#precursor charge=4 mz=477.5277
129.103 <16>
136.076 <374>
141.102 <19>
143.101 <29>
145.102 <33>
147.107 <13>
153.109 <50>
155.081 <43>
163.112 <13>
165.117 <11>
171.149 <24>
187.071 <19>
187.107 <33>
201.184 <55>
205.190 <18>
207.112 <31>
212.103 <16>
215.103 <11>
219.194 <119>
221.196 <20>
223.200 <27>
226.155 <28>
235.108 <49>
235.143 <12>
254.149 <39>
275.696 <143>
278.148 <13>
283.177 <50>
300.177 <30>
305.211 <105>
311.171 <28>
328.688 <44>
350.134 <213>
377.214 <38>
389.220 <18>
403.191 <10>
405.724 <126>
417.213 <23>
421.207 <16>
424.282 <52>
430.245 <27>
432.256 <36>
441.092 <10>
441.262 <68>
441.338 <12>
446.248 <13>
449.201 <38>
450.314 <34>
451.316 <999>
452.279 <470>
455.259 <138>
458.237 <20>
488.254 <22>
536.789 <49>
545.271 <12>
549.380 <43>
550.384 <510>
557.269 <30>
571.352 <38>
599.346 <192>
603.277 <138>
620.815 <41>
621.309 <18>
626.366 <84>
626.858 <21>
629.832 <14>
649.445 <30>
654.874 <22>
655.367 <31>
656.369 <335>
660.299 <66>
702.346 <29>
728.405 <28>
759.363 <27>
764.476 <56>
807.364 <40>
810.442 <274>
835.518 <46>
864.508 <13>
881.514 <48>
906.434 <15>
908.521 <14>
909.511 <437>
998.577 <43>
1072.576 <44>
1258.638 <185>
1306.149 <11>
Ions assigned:
mz,ion
451.32,y1 +K[+304.2054]
550.38,y2 +V
275.70,y2^2+
649.45,y3 +V
764.48,y4 +D
835.52,y5 +A
998.58,y6 +Y
626.37,y9^2+ +PGV
654.87,y10^2+ +G
728.41,y11^2+ +F
452.28,b1 +[+304.2054]-F
599.35,b2 +F
656.37,b3 +G
810.44,b5 +PG
909.51,b6 +V
1072.58,b7 +Y
1258.64,b9 +AD
424.28,a1
571.35,a2
881.51,a6
155.08,internal-GP
187.07,internal-AD
187.11,internal-DV-CO
207.11,internal-YA-CO
212.10,internal-GPG
215.10,internal-DV
235.11,internal-YA
254.15,internal-PGV
311.17,internal-GPGV
350.13,internal-YAD
417.21,internal-PGVY
449.20,internal-VYAD
603.28,internal-PGVYAD
136.08,Y immonium
305.21,intact tag
Sequence: [+304.2054]-FFGPGVYADVVK[+304.2054], confident
Modified residues: an iTRAQ 8-plex tag on the N-terminus and an iTRAQ 8-plex tag on K12; Elemental formula: C78[13C]14H139N19[15N]2O22; Calculated monoisotopic mass: 1906.0814 Da; Precursor error: +0.2 ppm; Cleavages seen: 10 of 11; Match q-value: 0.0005; Protein: Uncharacterized protein (PTTT1_LOCUS42675, A0A8J9X6Z0); Protein positions: 184-195; Taxon: Phaeodactylum tricornutum; Residues the ladder does not order: P4-G5

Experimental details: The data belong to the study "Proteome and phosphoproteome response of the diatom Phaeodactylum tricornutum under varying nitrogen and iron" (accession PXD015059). Taxon: Phaeodactylum tricornutum. The peptides come from proteins digested with trypsin. The experiment used LTQ Orbitrap Velos as its mass spectrometer.